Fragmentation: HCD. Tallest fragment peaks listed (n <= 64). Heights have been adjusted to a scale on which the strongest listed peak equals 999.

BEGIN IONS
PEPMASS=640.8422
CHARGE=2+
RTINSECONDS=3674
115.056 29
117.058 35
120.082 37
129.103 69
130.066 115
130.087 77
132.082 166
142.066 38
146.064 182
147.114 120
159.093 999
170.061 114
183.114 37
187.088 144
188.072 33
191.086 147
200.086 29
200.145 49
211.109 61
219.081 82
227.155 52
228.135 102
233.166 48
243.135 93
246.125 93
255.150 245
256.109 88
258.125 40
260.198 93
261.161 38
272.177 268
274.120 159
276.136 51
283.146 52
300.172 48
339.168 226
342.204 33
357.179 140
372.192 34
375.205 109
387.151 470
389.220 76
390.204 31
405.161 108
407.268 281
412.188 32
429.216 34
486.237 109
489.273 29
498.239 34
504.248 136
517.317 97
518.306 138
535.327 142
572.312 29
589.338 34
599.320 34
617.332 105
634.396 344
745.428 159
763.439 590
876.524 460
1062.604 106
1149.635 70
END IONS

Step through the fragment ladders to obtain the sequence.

Precursor: m/z 640.8422; charge: 2+; neutral mass: 1279.670 Da.

Here is the y series, read from the C-terminus and starting from water plus a proton (19.018):
y1 147.114: +128.096 = K
y2 260.198: +113.084 = L/I
y3 407.268: +147.070 = F
y4 535.327: +128.059 = Q
y5 634.396: +99.069 = V
y6 763.439: +129.043 = E
y7 876.524: +113.085 = L/I
y8 1062.604: +186.080 = W
y9 1149.635: +87.031 = S
Intact peptide (MH+) less the final y ion: 131.04 = M

In the b series, reading runs from the N-terminus and begins at a proton (1.007):
b2 219.081: +218.074 = a gap that fits A + M(+15.99), or M + S (order open)
b3 405.161: +186.080 = W

MSWIEVQFLK matches; calculated mass 1279.663 Da. These steps cannot tell L from I.

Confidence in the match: confident
Assigned peaks: 120.08 is immonium F, 129.10 is y(1)-H2O, 130.09 is y(1)-NH3, 147.11 is y(1), 159.09 is immonium W, 191.09 is a(2), 219.08 is b(2), 228.14 is int. VQ, 233.17 is int. FL-CO, 243.14 is int. IE, 246.13 is int. SW-CO, 256.11 is int. SW-H2O, 260.20 is y(2), 261.16 is int. FL, 272.18 is int. WI-CO, 274.12 is int. SW, 276.14 is int. QF, 300.17 is int. WI, 339.17 is int. EVQ-H2O, 342.20 is int. IEV, 357.18 is int. EVQ, 375.21 is int. VQF, 387.15 is b(3)-H2O, 389.22 is int. QFL, 405.16 is b(3), 407.27 is y(3), 429.22 is int. WIE, 504.25 is int. EVQF, 517.32 is y(4)-H2O, 535.33 is y(4), 634.40 is y(5), 745.43 is y(6)-H2O, 763.44 is y(6), 876.52 is y(7), 1062.60 is y(8), 1149.64 is y(9)